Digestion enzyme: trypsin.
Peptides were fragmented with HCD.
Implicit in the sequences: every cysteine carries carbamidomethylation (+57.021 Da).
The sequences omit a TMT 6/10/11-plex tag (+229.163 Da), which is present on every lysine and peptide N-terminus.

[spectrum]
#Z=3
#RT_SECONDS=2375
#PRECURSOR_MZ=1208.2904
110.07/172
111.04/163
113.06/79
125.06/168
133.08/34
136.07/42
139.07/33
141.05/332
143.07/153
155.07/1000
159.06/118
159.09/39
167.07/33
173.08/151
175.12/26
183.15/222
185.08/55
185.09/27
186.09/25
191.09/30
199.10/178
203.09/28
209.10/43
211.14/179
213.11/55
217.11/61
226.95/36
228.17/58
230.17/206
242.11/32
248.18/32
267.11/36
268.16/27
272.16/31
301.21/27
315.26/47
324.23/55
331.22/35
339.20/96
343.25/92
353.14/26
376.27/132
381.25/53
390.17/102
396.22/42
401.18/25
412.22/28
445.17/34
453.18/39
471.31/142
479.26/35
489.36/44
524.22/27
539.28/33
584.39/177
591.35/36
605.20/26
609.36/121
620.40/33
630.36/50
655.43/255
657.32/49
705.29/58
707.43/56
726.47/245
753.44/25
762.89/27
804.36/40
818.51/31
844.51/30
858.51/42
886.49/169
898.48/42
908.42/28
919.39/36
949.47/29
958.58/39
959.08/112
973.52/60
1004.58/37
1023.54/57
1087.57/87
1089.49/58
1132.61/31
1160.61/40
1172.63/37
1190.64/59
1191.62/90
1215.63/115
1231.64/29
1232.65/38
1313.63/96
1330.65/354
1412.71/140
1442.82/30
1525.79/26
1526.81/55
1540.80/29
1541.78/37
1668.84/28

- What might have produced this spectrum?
  LQIAACSNQDPLQGTTGLIPLLGIDVWEHAY
ID confidence: 99%
Alternatives: nothing close

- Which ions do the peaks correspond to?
  390.17 (y3), 705.29 (y5), 804.36 (y6), 919.39 (y7), 1089.49 (y9), 1412.71 (y12), 1525.79 (y13), 343.25 (b1), 471.31 (b2), 584.39 (b3), 655.43 (b4), 726.47 (b5), 886.49 (b6), 973.52 (b7), 1087.57 (b8), 1215.63 (b9), 1330.65 (b10), 1668.84 (b13), 1313.63 (b10-NH3), 315.26 (a1), 272.16 (int TGL), 324.23 (int LIP), 339.20 (int PLQ), 381.25 (int GLIP), 396.22 (int PLQG), 401.18 (int DVW), 445.17 (int SNQD), 453.18 (int WEH), 524.22 (int WEHA), 609.36 (int PLLGID), 110.07 (imm(H)), 136.07 (imm(Y)), 159.09 (imm(W)), 230.17 (intact tag)

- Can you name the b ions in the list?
  b1, b2, b3, b4, b5, b6, b7, b8, b9, b10 and b13.

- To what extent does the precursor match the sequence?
  By calculation the m/z is 1208.2974, which means an error of -5.8 ppm.

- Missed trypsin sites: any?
  Count: 0.

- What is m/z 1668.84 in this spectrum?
  What appears at m/z 1668.84 is b13, namely the first 13 residues (LQIAACSNQDPLQ), charge 1+.